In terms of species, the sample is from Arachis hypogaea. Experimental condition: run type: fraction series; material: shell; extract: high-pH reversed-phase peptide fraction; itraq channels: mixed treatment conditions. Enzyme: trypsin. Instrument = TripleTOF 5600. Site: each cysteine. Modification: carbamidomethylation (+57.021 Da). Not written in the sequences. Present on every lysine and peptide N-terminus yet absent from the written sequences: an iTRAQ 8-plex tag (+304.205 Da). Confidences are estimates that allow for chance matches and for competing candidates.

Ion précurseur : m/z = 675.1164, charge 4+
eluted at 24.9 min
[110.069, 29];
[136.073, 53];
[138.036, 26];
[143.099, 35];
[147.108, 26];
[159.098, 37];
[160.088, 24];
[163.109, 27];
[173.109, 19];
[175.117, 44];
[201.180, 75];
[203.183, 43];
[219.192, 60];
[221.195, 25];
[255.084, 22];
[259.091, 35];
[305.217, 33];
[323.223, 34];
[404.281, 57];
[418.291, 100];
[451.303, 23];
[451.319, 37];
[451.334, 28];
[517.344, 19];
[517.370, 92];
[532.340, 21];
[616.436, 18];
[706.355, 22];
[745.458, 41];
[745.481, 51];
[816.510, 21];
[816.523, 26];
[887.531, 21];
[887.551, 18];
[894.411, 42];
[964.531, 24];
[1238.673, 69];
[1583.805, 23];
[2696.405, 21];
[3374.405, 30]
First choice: LVVEAALNTEDPQYQDKR (98%)
Modified residues: only the fixed ones
Calculated mass: 2696.4595 Da
Cleavages seen: 9 of 17
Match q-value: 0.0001
Taxon: Arachis hypogaea
Precursor neutral mass: 2696.436 Da
Residues whose order the peaks leave open: L7-N8, T9-D11, P12-K17
Peaks accounted for:
136.073 → imm Y
175.117 → y1
418.291 → b1
517.370 → b2
616.436 → b3
745.481 → b4
816.510 → b5
887.551 → b6
1238.673 → y7
1583.805 → y10